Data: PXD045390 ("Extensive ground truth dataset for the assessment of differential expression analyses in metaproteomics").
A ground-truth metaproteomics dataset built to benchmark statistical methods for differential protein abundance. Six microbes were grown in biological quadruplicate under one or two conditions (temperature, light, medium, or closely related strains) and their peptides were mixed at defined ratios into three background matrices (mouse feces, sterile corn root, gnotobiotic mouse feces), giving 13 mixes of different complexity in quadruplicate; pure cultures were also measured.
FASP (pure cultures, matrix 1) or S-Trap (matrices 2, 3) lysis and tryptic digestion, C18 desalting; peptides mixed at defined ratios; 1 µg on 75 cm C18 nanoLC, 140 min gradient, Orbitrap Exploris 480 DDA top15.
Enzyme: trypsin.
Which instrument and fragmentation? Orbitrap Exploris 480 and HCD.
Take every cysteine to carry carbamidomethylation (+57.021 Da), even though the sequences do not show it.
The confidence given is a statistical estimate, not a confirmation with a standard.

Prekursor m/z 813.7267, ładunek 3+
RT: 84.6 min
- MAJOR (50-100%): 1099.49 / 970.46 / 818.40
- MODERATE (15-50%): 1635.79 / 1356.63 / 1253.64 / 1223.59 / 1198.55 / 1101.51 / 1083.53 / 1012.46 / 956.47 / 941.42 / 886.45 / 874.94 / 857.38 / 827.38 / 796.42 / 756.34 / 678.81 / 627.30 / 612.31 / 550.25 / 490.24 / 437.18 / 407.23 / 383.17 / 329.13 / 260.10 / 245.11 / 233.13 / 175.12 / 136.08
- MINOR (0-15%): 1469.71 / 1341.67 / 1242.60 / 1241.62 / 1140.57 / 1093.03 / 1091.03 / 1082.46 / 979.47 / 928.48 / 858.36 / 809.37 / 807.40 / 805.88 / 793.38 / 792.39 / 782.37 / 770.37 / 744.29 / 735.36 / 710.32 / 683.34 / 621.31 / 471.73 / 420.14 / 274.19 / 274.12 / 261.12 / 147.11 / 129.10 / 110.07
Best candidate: YPSGHSDILLGTVSANAEHWER (confident, 99%)
PTMs: none
Molecular formula: C107H159N31O35
Cleavages seen: 15 of 21
Observed mass: 2438.158 Da
Residues whose order the peaks leave open: Y1-P2, S3-D7, W20-E21
Assignments: Imm-H at 110.07, Imm-Y at 136.08, y1 at 175.12, a2 at 233.13, b2 at 261.12, y3 at 490.24, y9++ at 550.25, b12-H2O++ at 612.31, b12++ at 621.31, y4 at 627.30, y12++ at 678.81, y13++ at 735.36, b7 at 744.29, y5 at 756.34, y6-H2O at 809.37, y6 at 827.38, b8 at 857.38, y7 at 941.42, b9 at 970.46, y8 at 1012.46, y9-NH3 at 1082.46, b10 at 1083.53, y9 at 1099.49, b11 at 1140.57, y10 at 1198.55, b12-H2O at 1223.59, b12 at 1241.62, y12 at 1356.63, y13 at 1469.71